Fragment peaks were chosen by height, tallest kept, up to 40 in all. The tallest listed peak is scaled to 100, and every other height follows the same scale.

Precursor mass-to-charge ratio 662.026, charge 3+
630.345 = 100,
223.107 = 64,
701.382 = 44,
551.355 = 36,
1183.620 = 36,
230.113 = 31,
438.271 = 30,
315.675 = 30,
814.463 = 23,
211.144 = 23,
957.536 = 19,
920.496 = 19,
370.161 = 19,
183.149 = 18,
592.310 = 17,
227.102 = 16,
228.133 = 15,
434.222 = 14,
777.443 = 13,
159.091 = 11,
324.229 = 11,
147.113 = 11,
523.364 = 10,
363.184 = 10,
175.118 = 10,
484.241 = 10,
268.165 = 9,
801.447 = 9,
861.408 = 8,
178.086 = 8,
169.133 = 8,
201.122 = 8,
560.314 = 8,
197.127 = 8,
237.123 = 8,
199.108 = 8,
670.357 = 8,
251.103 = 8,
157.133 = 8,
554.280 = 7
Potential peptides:
1) SYPILNIPEE[Methyl]LAPVATDK (moderate, 70%)
2) SYPILNIPE[Methyl]ELAPVATDK (very low, 20%)
The site of the modification is ambiguous.
Species: Bos taurus
Annotated peaks, taking the likeliest candidate: 147.113 y1, 169.133 int(PV-CO), 183.149 int(PI-CO), 197.127 int(PV), 199.108 int(PE-CO), 211.144 int(PI), 223.107 a2, 227.102 int(PE), 228.133 int(LN), 251.103 b2, 268.165 int(APV), 315.675 y6++, 324.229 int(PIL), 363.184 y3, 370.161 int(PEE[Methyl]), 434.222 y4, 438.271 int(PILN), 484.241 int(PVATD), 551.355 int(PILNI), 554.280 int(PEE[Methyl]LA), 592.310 y11++, 630.345 y6, 670.357 b6-H2O, 701.382 y7, 801.447 b7, 814.463 y8, 957.536 y9, 1183.620 y11

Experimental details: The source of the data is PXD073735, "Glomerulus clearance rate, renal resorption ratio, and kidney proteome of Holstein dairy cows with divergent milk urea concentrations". The sample comes from Bos taurus. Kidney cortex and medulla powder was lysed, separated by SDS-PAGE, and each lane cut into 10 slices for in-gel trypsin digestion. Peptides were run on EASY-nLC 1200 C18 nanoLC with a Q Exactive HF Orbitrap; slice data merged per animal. Sample conditions: strain: German Holstein; material: kidney cortex and medulla; medium: total mixed ration, 15% crude protein. The enzyme used for digestion was trypsin. Acquired on Q Exactive HF.